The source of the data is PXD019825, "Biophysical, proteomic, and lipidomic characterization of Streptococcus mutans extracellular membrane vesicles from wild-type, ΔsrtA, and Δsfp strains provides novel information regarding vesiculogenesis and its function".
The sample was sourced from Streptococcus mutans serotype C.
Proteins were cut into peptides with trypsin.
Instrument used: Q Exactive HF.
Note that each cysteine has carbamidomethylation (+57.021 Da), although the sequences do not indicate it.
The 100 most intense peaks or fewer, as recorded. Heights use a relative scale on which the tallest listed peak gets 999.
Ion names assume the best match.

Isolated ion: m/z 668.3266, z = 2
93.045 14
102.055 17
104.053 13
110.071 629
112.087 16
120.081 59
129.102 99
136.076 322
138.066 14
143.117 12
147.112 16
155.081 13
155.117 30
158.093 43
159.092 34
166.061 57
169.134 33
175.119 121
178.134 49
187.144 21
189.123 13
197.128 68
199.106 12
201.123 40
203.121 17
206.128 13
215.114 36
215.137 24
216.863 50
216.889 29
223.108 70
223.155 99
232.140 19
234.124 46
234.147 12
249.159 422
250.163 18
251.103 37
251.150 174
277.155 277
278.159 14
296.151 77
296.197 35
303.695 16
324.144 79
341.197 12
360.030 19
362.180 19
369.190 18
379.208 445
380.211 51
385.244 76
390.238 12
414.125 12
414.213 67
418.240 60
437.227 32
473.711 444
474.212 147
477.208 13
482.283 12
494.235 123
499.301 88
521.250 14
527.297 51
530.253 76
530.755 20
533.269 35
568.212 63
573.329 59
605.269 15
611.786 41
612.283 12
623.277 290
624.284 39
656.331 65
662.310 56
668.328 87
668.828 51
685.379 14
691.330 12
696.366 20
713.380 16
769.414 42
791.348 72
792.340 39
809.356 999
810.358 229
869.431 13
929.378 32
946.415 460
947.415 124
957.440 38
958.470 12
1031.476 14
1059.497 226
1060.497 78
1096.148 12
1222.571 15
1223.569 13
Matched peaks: {"102.055": "immonium E", "110.071": "immonium H", "112.087": "immonium R-NH3", "120.081": "immonium F", "136.076": "immonium Y", "158.093": "y1-NH3", "159.092": "immonium W", "175.119": "y1", "215.114": "y2-NH3", "223.155": "internal-LH-CO", "232.140": "y2", "249.159": "a2", "250.163": "a2 13C", "251.150": "internal-LH", "277.155": "b2", "278.159": "b2 13C", "296.151": "internal-HW-CO", "324.144": "internal-HW", "362.180": "y3-NH3", "379.208": "y3", "380.211": "y3 13C", "390.238": "b3", "414.213": "internal-YLH", "437.227": "internal-LHW", "473.711": "y7^2", "474.212": "y7^2 13C", "477.208": "y4-NH3", "494.235": "y4", "499.301": "a4", "521.250": "y8-H2O^2", "527.297": "b4", "530.253": "y8^2", "530.755": "y8^2 13C", "568.212": "internal-HWED", "605.269": "y5-H2O", "611.786": "y9^2", "612.283": "y9^2 13C", "623.277": "y5", "624.284": "y5 13C", "668.328": "precursor^2", "668.828": "precursor^2 13C", "685.379": "a5", "713.380": "b5", "791.348": "y6-H2O", "809.356": "y6", "810.358": "y6 13C", "946.415": "y7", "947.415": "y7 13C", "957.440": "b7", "1059.497": "y8", "1060.497": "y8 13C", "1222.571": "y9", "1223.569": "y9 13C"}
Peptide: LYLHWEDFGR
Confidence in the match: 99%
Formula: C64H86N16O16
Theoretical neutral mass: 1334.6408 Da
Precursor error: -1.6 ppm
Matched intensity: 82%
Bond coverage: 9 of 9
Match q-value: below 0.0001
From protein: Malolactic enzyme (IGS65_008360, A0AAX1K1Q5)
Precursor neutral mass: 1334.639 Da
Likely also present: NPKGEAVITEVKGQVTDIEEDAATR/4 at m/z 668.34, with y4 418.240, y5 533.269, y6 662.310, b7 696.366